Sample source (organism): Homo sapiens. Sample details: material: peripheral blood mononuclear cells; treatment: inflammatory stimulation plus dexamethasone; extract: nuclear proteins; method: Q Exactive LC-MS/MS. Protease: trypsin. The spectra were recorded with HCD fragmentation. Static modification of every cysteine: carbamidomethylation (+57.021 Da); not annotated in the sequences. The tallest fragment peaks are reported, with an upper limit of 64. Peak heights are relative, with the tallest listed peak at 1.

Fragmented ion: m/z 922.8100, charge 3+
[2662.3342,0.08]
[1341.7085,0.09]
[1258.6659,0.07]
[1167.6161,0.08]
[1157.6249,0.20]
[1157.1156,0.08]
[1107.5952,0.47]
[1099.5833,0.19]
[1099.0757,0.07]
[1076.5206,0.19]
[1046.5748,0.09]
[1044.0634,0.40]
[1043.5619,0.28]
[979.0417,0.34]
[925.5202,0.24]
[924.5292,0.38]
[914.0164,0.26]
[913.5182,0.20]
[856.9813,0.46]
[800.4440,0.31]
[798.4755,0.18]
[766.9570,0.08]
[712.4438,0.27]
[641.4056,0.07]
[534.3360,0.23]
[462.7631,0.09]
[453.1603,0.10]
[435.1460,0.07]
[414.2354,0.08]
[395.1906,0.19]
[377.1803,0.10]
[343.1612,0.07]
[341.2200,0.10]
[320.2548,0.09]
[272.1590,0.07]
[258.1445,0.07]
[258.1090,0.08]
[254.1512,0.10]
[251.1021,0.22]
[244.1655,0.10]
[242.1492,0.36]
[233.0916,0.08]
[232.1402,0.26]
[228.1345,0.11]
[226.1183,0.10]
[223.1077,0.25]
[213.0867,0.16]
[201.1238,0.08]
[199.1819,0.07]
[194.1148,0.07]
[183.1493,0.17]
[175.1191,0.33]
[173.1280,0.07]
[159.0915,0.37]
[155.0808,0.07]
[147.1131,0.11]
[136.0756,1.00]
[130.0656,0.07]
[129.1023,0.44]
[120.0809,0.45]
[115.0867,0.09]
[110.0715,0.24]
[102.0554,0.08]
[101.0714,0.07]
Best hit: YSSDVQEMILSSATADRIPIAVSGVR at M+1 (probable)
Calculated mass: 2764.4065 Da; Explained intensity: 50%; Species: Homo sapiens; Precursor neutral mass: 2765.408 Da (M+1 peak)
Marked peaks: 175.1191 y1 +R, 798.4755 y8, 534.3360 y10++ +RI, 800.4440 y16++, 856.9813 y17++ +L, 913.5182 y18++ +I, 979.0417 y19++ +M, 1043.5619 y20++ +E, 1107.5952 y21++ +Q, 1157.1156 y22++ +V, 251.1021 b2 +YS, 453.1603 b4 +SD, 1099.0757 y21-NH3++, 233.0916 b2-H2O, 435.1460 b4-H2O, 223.1077 a2, 258.1445 AVS internal, 343.1612 DVQ internal, 101.0714 imm Q, 102.0554 imm E, 136.0756 imm Y, 914.0164 y18++ M+1, 1044.0634 y20++ M+1, 1099.5833 y21-NH3++ M+1, 1157.6249 y22++ M+1